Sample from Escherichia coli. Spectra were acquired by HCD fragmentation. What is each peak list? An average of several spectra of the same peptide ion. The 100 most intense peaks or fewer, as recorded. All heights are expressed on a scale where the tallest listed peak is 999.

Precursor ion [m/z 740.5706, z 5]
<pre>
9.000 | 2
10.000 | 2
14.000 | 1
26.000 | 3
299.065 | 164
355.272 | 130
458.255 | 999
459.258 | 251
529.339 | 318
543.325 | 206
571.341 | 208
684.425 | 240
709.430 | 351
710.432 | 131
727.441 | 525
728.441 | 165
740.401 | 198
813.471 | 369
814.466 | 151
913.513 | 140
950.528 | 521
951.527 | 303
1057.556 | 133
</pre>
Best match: KIISSPTWSGLEDEHVSYNAGYTNVHELIPWR
Match confidence: very likely, 90%
Other contenders: none found
Chemical formula: C168H248N44O51 | Matched intensity: 87% | Order taken from the database: K1-I3, P6-T7, S9-V25, P30-R32
Fragment annotation:
m/z 458.26: y3
m/z 727.44: b7
m/z 950.53: y7
m/z 813.47: y6
m/z 709.43: b7-H2O
m/z 529.34: b5
m/z 951.53: y7 M+1
m/z 459.26: y3 M+1
m/z 684.43: y5
m/z 571.34: y4
m/z 728.44: b7 M+1
m/z 814.47: y6 M+1
m/z 913.51: b8
m/z 710.43: b7-H2O M+1
m/z 355.27: b3